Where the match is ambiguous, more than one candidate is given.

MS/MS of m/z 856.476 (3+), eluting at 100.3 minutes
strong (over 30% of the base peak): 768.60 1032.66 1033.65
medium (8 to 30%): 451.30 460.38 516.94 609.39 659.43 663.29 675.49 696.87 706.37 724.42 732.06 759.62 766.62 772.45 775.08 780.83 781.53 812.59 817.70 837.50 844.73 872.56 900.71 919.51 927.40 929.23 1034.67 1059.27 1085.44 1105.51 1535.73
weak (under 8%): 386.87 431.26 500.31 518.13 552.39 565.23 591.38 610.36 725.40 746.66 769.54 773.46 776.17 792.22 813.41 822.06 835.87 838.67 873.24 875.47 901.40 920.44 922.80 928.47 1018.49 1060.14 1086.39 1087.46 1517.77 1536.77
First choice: [TMTpro]-SPGIIFIPGYLSYMN[Deamidated]GTK[TMTpro]
How sure: 98%
Could also be: nothing close
PTMs: a TMTpro tag on the N-terminus, deamidation on N15 and a TMTpro tag on K18; Calculated mass: 2566.4002 Da; Matched intensity: 63%; Bonds covered: 11 of 17; Species: Homo sapiens; Neutral mass: 2566.406 Da; Residues whose order the peaks leave open: S1-I4, P8-Y10, Y13-M14
Peak annotations: 451.30 is y_1; 552.39 is y_2; 609.39 is y_3; 724.42 is y_4; 1018.49 is y_6; 1105.51 is y_7; 1535.73 is y_11; 768.60 is y_11++; 659.43 is b_4; 772.45 is b_5; 919.51 is b_6; 460.38 is b_6++; 1032.66 is b_7; 516.94 is b_7++; 675.49 is b_10++; 732.06 is b_11++; 1059.27 is b_17++; 591.38 is y_3-H2O; 706.37 is y_4-H2O; 837.50 is y_5-H2O; 1087.46 is y_7-H2O; 1517.77 is y_11-H2O; 759.62 is y_11-H2O++; 766.62 is b_12-H2O++; 610.36 is y_3 isotope; 725.40 is y_4 isotope; 773.46 is b_5 isotope; 838.67 is y_5-H2O isotope; 920.44 is b_6 isotope; 1033.65 is b_7 isotope; 1536.77 is y_11 isotope

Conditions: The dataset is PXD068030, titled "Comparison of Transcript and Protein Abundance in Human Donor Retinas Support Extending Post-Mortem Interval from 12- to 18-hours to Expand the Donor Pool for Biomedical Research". The sample is from Homo sapiens. Sample details: material: retina (macular punch inferior to fovea); mixed in multiplex: post-mortem interval 12 h and 18 h, 7 donors; fraction: high pH fraction 35% acetonitrile. The sample was digested using trypsin. These are CID spectra acquired on Orbitrap Eclipse. Fragment m/z values are accurate only to about 0.5.